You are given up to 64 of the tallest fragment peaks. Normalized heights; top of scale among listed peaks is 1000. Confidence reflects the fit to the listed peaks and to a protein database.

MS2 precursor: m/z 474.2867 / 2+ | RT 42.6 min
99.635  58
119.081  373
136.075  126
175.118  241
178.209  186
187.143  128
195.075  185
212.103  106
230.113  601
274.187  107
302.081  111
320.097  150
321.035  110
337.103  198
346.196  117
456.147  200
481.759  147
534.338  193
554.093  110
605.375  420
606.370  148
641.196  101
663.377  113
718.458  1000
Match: TQLAFLVR
Match confidence: firm
PTMs: none
Theoretical neutral mass: 946.5600 Da
Precursor mass error: -1.2 ppm
Intensity explained: 51%
Bond coverage: 5 of 7
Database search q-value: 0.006
Measured neutral mass: 946.559 Da
Stretches of unproven order: T1-Q2, F5-L6
Peak identities:
175.118 y1
274.187 y2
534.338 y4
605.375 y5
718.458 y6
230.113 b2
212.103 b2-H2O

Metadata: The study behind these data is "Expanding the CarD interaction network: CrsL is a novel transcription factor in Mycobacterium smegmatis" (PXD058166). Sample origin: Mycolicibacterium smegmatis. Recorded for this sample: material: cells; genotype: CarD-FLAG; treatment: anhydrotetracycline induction; dose: 1 ng/mL anhydrotetracycline; time: stationary phase (24 h); medium: Middlebrook 7H9 with 0.2% glycerol and 0.05% Tween 80; extract: anti-FLAG immunoprecipitation eluate. Protein cleavage by trypsin. Acquired on Orbitrap Fusion Lumos with HCD.